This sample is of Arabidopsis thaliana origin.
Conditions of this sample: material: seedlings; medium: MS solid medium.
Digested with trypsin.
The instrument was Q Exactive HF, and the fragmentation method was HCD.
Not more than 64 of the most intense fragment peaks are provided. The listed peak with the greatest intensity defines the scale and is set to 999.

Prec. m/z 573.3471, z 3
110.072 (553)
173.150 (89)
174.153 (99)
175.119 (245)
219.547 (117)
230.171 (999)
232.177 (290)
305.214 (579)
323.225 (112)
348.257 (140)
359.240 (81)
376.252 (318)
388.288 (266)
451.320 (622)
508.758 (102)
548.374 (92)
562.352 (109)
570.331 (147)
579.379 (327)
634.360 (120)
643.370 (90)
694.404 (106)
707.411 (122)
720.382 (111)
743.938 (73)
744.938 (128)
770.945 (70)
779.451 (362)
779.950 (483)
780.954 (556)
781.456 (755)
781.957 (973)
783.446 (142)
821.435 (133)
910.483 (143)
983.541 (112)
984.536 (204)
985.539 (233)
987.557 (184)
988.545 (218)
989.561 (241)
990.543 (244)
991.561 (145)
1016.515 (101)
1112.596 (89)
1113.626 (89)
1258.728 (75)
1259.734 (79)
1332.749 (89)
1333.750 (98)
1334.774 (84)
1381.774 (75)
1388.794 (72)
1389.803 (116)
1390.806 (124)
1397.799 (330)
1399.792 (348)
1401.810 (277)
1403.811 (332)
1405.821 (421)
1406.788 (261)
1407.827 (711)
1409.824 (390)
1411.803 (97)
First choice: (+304.21)-AK(+304.21)SEDQK(+304.21) (high)
Modifications: a TMTpro tag on the N-terminus, a TMTpro tag on K2 and a TMTpro tag on K7 | Chemical formula: C56[13C]21H131N13[15N]6O23 | Precursor error: +0.2 ppm | Share of listed intensity explained: 17% | Backbone bonds with an ion: 5 of 6 | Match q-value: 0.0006 | Stretches of unproven order: S3-E4
Labelled peaks: y1 451.320, y2 579.379, y3 694.404, y5 910.483, b1 376.252, b5++ 570.331, b6++ 634.360, y2-NH3 562.352, a1 348.257, intact tag 305.214